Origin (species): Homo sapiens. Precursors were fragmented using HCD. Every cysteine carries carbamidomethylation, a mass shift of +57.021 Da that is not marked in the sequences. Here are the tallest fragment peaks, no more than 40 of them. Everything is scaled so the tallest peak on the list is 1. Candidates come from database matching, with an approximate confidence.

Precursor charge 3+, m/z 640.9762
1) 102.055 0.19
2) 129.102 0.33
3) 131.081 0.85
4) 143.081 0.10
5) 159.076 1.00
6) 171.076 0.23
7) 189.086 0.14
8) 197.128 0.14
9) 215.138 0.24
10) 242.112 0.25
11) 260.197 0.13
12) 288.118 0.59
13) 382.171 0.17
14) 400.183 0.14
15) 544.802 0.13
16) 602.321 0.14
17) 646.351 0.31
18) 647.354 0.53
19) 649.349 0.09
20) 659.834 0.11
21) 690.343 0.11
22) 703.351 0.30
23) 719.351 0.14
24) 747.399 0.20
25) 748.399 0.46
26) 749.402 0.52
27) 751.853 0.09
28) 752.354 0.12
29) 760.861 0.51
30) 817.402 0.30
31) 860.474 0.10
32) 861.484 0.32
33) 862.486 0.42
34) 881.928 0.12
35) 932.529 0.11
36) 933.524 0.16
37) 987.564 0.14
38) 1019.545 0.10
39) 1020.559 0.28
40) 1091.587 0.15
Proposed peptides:
  SAEIDSDDTGGSAAQKQKI: 0.99
Mods: none | Molecular formula: C77H129N23O34 | Bond coverage: 9 of 18 | From protein: Kinesin-1 heavy chain (KIF5B, P33176) | Organism: Homo sapiens | Order not fixed by the main ion series: S1-A2, G10-Q17, K18-I19
Matched peaks:
102.055	Imm-E
131.081	a2
143.081	int(AA)
159.076	b2
260.197	y2
288.118	b3
544.802	y11²⁺
602.321	y12²⁺
659.834	y13²⁺
703.351	y14²⁺
751.853	y15-H2O²⁺
752.354	y15-NH3²⁺
760.861	y15²⁺
817.402	y16²⁺
881.928	y17²⁺
987.564	y10